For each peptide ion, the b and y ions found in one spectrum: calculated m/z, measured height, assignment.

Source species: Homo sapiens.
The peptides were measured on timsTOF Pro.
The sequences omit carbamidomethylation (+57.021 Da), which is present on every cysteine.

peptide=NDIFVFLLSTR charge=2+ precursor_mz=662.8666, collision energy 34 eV
BEGIN PEAKS
1. 230.077|56 (b2)
2. 343.161|58 (b3)
3. 476.283|100 (y4)
4. 490.230|44 (b4)
5. 589.298|46 (b5)
6. 589.367|68 (y5)
7. 736.366|11 (b6)
8. 736.435|11 (y6)
9. 835.504|40 (y7)
10. 982.572|19 (y8)
11. 1095.656|33 (y9)
END PEAKS

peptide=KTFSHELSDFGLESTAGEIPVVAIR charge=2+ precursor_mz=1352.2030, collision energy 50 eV
BEGIN PEAKS
1. 359.240|100 (y3)
2. 557.377|66 (y5)
3. 601.309|51 (b5)
4. 654.430|60 (y6)
5. 730.352|53 (b6)
6. 953.578|32 (y9)
7. 1045.495|27 (b9)
8. 1212.695|13 (y12)
END PEAKS

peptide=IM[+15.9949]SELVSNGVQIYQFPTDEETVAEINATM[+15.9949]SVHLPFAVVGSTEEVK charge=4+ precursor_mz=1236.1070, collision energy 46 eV
BEGIN PEAKS
1. 477.201|47 (b4)
2. 590.285|83 (b5)
3. 605.314|50 (y5)
4. 689.354|100 (b6)
5. 692.346|38 (y6)
6. 749.368|63 (y7)
7. 756.906|39 (y14 2+)
8. 776.386|46 (b7)
9. 848.436|49 (y8)
10. 890.429|42 (b8)
11. 947.450|80 (b9)
12. 947.504|57 (y9)
13. 1009.517|78 (y19 2+)
14. 1018.542|56 (y10)
15. 1046.519|24 (b10)
16. 1066.538|63 (y20 2+)
17. 1123.080|47 (y21 2+)
18. 1165.610|26 (y11)
19. 1174.577|85 (b11)
20. 1187.602|59 (y22 2+)
21. 1223.120|10 (y23 2+)
22. 1272.654|29 (y24 2+)
23. 1287.661|57 (b12)
24. 1323.178|65 (y25 2+)
25. 1387.699|66 (y26 2+)
26. 1452.221|45 (y27 2+)
27. 1512.806|69 (y14)
28. 1608.784|46 (y30 2+)
29. 1682.319|53 (y31 2+)
END PEAKS

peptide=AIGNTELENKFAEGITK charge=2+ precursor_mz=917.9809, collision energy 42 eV
BEGIN PEAKS
1. 248.160|96 (y2)
2. 356.193|71 (b4)
3. 418.266|93 (y4)
4. 457.241|47 (b5)
5. 547.309|100 (y5)
6. 586.283|83 (b6)
7. 618.346|40 (y6)
8. 699.367|64 (b7)
9. 765.414|75 (y7)
10. 893.509|86 (y8)
11. 942.453|78 (b9)
12. 1007.552|15 (y9)
13. 1136.595|60 (y10)
14. 1249.679|49 (y11)
15. 1288.653|29 (b12)
16. 1378.721|14 (y12)
17. 1417.696|35 (b13)
18. 1650.833|38 (y15)
END PEAKS